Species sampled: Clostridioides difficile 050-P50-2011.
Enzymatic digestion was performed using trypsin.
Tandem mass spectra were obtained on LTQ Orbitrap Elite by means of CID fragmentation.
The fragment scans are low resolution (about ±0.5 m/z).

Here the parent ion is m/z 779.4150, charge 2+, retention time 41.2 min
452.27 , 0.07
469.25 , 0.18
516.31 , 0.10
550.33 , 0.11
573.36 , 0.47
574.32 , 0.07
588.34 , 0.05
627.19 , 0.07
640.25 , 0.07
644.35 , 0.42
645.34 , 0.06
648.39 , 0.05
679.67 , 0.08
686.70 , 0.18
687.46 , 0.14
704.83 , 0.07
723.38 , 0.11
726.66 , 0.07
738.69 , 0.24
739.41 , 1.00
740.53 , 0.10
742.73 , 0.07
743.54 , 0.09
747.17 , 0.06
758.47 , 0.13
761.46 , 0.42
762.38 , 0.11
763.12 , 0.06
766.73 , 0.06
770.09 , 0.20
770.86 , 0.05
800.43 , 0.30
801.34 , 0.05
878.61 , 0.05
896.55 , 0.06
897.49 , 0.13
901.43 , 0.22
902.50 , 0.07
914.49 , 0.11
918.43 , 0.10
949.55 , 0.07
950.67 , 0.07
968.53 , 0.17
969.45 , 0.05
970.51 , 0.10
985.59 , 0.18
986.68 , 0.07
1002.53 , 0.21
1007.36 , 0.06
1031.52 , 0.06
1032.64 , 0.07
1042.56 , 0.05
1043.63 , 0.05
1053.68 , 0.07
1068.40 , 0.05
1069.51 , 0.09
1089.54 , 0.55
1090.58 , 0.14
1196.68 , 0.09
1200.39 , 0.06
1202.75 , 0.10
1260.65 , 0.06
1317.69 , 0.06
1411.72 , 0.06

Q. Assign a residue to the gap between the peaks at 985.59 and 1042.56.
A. Gap 56.97: glycine (G), residue mass 57.02.

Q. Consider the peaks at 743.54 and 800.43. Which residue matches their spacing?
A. Peak-to-peak difference 56.89; matches glycine (G), residue mass 57.02.

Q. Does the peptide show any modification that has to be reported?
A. No, there is none to report.

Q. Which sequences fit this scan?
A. {"ANIGISTTGVAGPGGGTK": "confident"}

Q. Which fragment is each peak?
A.
452.27 → b5-NH3
469.25 → b5
516.31 → y6
573.36 → y7
574.32 → y7+i
640.25 → b7-NH3
644.35 → y8
645.34 → y8+i
743.54 → y9
758.47 → b8
800.43 → y10
801.34 → y10+i
896.55 → b10-H2O
897.49 → b10-NH3
901.43 → y11
902.50 → y11+i
914.49 → b10
968.53 → b11-NH3
969.45 → b11-NH3+i
985.59 → b11
986.68 → b11+i
1002.53 → y12
1042.56 → b12
1089.54 → y13
1090.58 → y13+i
1196.68 → b14
1202.75 → y14
1411.72 → b17

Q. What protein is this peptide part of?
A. Putative competence-damage inducible protein (cinA, Q18BS8), residues 351 to 368.

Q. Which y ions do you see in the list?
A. y6, y7, y8, y9, y10, y11, y12, y13 and y14.

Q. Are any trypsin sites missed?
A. Missed cleavages: none.

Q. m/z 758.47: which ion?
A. Peak at m/z 758.47, assigned b8: the first 8 residues (ANIGISTT), charge 1+.